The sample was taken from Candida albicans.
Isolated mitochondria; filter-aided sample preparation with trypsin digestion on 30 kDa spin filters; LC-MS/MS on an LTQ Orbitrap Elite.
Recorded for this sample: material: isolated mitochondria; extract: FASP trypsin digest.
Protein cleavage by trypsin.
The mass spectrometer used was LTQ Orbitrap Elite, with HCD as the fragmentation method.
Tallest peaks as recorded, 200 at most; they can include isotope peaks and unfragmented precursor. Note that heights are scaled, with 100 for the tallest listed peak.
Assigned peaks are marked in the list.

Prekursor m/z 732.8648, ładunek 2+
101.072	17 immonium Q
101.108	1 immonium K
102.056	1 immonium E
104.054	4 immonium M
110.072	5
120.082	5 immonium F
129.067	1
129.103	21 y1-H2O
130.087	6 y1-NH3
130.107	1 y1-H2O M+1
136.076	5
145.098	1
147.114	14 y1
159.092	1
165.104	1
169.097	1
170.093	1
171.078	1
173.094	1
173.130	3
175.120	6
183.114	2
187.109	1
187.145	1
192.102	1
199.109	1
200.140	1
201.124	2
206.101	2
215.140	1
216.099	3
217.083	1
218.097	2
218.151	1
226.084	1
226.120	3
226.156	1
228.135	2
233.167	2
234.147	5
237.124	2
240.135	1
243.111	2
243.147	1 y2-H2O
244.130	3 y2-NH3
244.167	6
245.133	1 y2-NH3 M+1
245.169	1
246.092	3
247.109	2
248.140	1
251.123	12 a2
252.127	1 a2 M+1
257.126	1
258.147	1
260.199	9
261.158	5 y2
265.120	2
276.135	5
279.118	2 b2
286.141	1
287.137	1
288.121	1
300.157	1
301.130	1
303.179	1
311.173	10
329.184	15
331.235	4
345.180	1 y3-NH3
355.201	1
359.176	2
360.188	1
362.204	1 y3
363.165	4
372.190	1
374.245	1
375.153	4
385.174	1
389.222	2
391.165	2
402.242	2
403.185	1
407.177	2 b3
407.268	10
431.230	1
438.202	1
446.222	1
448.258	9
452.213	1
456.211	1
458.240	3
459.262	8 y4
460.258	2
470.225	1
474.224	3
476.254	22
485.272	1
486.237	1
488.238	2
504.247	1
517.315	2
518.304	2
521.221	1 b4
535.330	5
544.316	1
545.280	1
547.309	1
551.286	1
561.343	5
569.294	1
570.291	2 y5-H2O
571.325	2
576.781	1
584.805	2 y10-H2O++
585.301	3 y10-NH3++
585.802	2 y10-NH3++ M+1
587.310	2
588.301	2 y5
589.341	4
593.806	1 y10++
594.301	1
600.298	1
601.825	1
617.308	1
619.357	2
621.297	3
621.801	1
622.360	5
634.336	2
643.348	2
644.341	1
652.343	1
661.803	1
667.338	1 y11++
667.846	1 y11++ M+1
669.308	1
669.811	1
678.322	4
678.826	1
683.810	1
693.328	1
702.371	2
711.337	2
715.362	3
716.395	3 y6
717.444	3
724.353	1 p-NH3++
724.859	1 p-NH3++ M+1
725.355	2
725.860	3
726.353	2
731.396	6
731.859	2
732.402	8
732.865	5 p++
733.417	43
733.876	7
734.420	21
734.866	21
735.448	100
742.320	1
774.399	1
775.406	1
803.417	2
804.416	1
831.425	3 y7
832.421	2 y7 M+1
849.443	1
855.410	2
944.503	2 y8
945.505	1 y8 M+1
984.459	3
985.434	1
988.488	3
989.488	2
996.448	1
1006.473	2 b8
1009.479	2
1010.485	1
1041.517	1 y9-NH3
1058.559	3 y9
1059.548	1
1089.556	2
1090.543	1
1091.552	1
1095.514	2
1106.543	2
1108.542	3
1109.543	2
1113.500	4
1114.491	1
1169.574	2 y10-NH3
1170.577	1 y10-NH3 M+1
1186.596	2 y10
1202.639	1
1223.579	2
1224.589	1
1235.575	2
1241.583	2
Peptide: MFQNLDKEPTNK
Conf.: 99%
Formula: C63H101N17O21S
Theoretical neutral mass: 1463.7079 Da
Mass error: +4.9 ppm
Matched intensity: 21%
Source protein: Myosin 2 (MYO2, Q5AKW2)
Organism: Candida albicans